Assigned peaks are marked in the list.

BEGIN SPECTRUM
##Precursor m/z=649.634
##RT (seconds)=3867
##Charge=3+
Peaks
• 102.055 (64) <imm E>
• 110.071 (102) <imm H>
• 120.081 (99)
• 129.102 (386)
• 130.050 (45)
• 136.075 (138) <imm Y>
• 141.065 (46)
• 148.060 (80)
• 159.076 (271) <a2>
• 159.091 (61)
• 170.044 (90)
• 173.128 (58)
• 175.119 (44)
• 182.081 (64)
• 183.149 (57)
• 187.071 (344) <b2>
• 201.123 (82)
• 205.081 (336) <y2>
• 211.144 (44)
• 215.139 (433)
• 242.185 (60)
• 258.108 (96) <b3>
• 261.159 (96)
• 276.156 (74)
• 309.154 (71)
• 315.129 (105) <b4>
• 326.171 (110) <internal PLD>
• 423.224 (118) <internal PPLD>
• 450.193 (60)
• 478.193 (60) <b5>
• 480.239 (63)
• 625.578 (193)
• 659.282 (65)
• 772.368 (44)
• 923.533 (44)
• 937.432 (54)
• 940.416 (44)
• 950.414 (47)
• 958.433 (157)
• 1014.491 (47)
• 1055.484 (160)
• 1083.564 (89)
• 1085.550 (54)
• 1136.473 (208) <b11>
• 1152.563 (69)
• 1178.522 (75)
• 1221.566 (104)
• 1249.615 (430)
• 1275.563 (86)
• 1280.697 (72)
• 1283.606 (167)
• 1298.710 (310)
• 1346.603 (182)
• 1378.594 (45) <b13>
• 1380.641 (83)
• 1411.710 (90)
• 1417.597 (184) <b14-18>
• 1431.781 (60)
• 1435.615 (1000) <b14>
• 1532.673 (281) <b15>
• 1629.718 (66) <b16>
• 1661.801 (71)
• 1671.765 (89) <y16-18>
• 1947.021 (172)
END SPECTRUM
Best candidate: DAAGYPHATHDLEGPPLDA
Match probability: 99%
Molecular formula: C85H123N23O30; Calculated monoisotopic mass: 1945.8806 Da; Matched intensity: 42%; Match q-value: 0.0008; Neutral mass: 1945.880 Da

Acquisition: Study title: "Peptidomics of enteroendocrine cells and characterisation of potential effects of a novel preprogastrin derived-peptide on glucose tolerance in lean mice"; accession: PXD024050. Derived from Mus musculus. Digestion protocol: none (no protease). MS instrument: Q Exactive.